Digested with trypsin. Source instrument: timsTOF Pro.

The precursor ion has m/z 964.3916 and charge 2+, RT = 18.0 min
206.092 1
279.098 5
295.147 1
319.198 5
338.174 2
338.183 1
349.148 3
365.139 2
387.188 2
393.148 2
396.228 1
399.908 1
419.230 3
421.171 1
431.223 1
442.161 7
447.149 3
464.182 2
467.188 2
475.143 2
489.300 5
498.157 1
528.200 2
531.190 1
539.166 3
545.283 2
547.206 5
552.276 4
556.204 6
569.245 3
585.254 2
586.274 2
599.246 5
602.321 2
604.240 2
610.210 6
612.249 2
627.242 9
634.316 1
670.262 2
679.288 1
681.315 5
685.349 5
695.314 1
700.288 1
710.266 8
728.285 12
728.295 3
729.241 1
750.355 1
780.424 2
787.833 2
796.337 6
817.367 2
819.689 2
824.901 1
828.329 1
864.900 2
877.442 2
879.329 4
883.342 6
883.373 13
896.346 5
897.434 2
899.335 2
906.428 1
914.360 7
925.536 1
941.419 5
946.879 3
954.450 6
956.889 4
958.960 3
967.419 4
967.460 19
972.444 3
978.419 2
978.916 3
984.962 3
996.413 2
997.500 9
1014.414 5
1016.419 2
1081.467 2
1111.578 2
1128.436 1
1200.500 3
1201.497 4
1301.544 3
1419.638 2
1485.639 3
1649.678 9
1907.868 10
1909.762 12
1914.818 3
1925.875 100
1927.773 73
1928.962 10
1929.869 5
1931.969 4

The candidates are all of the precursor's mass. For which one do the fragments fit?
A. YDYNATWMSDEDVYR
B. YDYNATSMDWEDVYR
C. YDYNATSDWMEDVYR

Selected: A, YDYNATWMSDEDVYR.

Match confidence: almost certain, 99%
Annotated peaks: y2 at 338.183; y4 at 552.276; y5 at 681.315; y6 at 796.337; y7 at 883.373; y8 at 1014.414; y9 at 1200.500; y10 at 1301.544; y13 at 1649.678; b2 at 279.098; b3 at 442.161; b4 at 556.204; b5 at 627.242; b6 at 728.285; b7 at 914.360; y8-18 at 996.413; b5-17 at 610.210; b6-18 at 710.266; b7-18 at 896.346; a5 at 599.246; a6 at 700.288; precursor at 1927.773; int. YNA at 349.148; y9 iso1 at 1201.497